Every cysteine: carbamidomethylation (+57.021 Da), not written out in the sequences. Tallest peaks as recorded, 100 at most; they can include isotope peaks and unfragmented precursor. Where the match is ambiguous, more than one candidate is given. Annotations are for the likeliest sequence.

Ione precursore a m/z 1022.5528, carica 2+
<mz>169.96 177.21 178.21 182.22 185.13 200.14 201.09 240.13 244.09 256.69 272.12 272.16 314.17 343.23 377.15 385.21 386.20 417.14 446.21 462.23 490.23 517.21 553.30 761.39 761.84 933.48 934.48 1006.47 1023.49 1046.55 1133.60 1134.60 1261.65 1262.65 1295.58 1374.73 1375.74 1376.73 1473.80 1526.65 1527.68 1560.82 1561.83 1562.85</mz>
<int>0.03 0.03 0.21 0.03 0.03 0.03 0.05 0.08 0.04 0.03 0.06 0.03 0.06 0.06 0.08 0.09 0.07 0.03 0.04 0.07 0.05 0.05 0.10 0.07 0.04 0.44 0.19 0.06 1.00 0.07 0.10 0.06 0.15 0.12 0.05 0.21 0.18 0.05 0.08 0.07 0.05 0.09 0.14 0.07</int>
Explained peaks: 462.23 -> y4 | 933.48 -> y8 | 1046.55 -> y9 +I | 1133.60 -> y10 +S | 1261.65 -> y11 +Q | 1374.73 -> y12 +I | 1473.80 -> y13 +V | 1560.82 -> y14 +S | 185.13 -> b2 +LA | 314.17 -> b3 +E | 385.21 -> b4 +A | 553.30 -> b6-H2O | 201.09 -> int(AE) | 244.09 -> int(NE) | 272.12 -> int(AEA) | 934.48 -> y8 isotope | 1134.60 -> y10 isotope | 1262.65 -> y11 isotope | 1375.74 -> y12 isotope | 1376.73 -> y12 2nd isotope | 1561.83 -> y14 isotope
Proposed sequence: LAEAVSVIQSIPIFNETGR
Posterior probability: 0.99
Lower-ranked matches: nothing close
Molecular formula: C91H150N24O29
Calculated mass: 2043.1001 Da
Precursor mass error: -4.4 ppm
Share of listed intensity explained: 51%
Backbone bonds with an ion: 11 of 18
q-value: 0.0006
Protein: Very-long-chain (3R)-3-hydroxyacyl-CoA dehydratase 3 (HACD3, Q9P035)
Residues: 291-309
Taxon: Homo sapiens
Observed mass: 2043.091 Da
Specificity: one end was not made by the enzyme
Stretches of unproven order: L1-A2, P12-N15, E16-R19

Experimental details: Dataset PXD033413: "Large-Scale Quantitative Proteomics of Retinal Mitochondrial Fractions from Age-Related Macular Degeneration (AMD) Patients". Material from Homo sapiens was analysed. Protease: trypsin. MS instrument: Orbitrap Fusion Lumos.